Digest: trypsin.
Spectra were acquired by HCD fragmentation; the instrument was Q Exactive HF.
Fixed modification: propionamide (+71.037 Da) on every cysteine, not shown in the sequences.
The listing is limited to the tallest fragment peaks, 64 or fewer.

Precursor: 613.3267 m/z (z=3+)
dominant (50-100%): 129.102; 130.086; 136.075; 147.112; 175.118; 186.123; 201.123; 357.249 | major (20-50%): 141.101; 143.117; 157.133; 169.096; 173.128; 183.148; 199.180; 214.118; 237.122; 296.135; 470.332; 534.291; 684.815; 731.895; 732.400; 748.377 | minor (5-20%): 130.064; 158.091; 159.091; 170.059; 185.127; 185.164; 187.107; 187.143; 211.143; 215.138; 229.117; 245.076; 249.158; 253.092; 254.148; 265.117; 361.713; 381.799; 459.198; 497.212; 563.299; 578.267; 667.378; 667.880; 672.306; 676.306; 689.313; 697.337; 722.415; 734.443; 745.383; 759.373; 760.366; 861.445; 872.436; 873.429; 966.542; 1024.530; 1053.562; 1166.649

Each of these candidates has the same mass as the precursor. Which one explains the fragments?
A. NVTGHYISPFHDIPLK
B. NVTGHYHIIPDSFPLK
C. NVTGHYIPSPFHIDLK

Result: A, NVTGHYISPFHDIPLK. Matching the b and y ions to the spectrum gives 12 for A, 5 for B and 5 for C.

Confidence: high, 99%
Matched peaks:
129.102,y1-H2O
130.086,y1-NH3
136.075,Imm-Y
147.112,y1
186.123,a2
214.118,b2
296.135,internal TGH
357.249,y3
361.713,y6^2
459.198,internal TGHY
470.332,y4
497.212,internal PFHD
672.306,b6
676.306,b12-NH3^2
684.815,b12^2
722.415,y6
872.436,b8
966.542,y8
1053.562,y9
1166.649,y10